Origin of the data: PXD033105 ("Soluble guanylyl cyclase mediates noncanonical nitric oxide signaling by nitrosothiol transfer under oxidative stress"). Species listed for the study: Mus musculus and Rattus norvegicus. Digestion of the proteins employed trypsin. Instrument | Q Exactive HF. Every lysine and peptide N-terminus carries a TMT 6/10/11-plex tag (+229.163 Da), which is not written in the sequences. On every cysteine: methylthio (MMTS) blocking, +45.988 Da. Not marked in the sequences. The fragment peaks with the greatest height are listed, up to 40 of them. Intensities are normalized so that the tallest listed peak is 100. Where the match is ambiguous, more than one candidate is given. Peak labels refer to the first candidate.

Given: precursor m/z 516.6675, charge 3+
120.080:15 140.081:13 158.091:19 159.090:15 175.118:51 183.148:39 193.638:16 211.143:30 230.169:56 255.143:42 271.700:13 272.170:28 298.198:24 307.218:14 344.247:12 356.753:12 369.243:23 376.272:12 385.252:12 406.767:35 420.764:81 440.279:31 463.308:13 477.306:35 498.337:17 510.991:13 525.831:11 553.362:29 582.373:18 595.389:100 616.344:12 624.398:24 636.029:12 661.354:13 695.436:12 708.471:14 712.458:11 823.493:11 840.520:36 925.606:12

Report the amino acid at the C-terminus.
Arginine, symbol R.

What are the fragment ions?
y5 (595.39); b6 2+ (420.76); whole tag (230.17); y1 (175.12); y2-NH3 (255.14); int. LP-CO (183.15); b6 (840.52); b7 2+ (477.31); b2-NH3 (440.28); int. LP (211.14); b3-NH3 (553.36); y2 (272.17); y5 2+ (298.20); b4-NH3 (624.40); y1-NH3 (158.09); b9 2+ (582.37); y4 (498.34); b1 2+ (193.64); y6 (708.47); precursor-NH3 3+ (510.99); y3 (385.25); b5-NH3 (695.44); b8 2+ (525.83); b5 (712.46); b6-NH3 (823.49)

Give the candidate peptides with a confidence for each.
  RALAAQLPLIPR (confident, 99%)

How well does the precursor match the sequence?
The error is -4.4 ppm, given a calculated m/z of 516.6698.

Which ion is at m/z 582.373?
m/z 582.373 is due to b9 2+, that is, the first 9 residues (RALAAQLPL), charge 2+.